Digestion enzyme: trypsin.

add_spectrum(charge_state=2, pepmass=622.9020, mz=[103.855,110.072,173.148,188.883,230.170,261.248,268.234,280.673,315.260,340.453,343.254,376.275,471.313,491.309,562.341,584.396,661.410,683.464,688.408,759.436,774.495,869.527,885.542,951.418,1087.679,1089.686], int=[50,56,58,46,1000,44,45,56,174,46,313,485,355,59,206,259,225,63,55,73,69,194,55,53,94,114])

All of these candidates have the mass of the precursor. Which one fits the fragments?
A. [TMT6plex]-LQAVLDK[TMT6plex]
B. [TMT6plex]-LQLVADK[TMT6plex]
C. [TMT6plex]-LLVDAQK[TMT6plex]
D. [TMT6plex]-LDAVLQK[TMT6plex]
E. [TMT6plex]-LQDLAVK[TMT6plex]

B. Matching the b and y ions to the spectrum gives 6 for A, 10 for B, 3 for C, 3 for D and 5 for E.

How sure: 0.99
What each peak is: {"230.170": "whole tag", "315.260": "a1", "343.254": "b1", "376.275": "y1", "471.313": "b2", "491.309": "y2", "562.341": "y3", "584.396": "b3", "661.410": "y4", "683.464": "b4", "774.495": "y5", "869.527": "b6"}